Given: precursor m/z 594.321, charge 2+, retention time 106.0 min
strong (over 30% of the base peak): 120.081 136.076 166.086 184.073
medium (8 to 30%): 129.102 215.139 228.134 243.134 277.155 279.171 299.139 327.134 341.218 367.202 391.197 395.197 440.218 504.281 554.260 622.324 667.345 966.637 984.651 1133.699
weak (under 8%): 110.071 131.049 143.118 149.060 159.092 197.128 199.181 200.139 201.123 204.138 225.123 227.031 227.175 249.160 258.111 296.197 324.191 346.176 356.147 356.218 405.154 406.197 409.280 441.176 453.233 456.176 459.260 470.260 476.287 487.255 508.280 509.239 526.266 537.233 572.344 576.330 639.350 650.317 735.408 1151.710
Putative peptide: YYLNLIELF
Probability correct: 99%
Molecular formula: C60H86N10O15
Calculated mass: 1186.6274 Da
Intensity explained: 63%
Bond coverage: 6 of 8
Neutral mass: 1186.627 Da
Residues the ladder does not order: I6-E7
Peak assignments:
166.086 y1+
279.171 y2+
327.134 b2+
440.218 b3+
554.260 b4+
667.345 b5+
537.233 b4-NH3+
650.317 b5-NH3+
299.139 a2+
526.266 a4+
639.350 a5+
199.181 int LI-CO
200.139 int LN-CO
215.139 int IE-CO
225.123 int IE-H2O
227.175 int LI
228.134 int LN
243.134 int IE
249.160 int YL-CO
277.155 int YL
341.218 int LNL
356.218 int LIE
391.197 int YLN
470.260 int NLIE
504.281 int YLNL
120.081 immonium F
136.076 immonium Y

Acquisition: Sampled organism(s): Homo sapiens. Conditions of this sample: material: lung tumor tissue; clinical group: non-small cell lung carcinoma; extract: MHC class I immunoprecipitation (W6/32), eluted peptides. The samples were not digested with a protease. Acquisition instrument: orbitrap.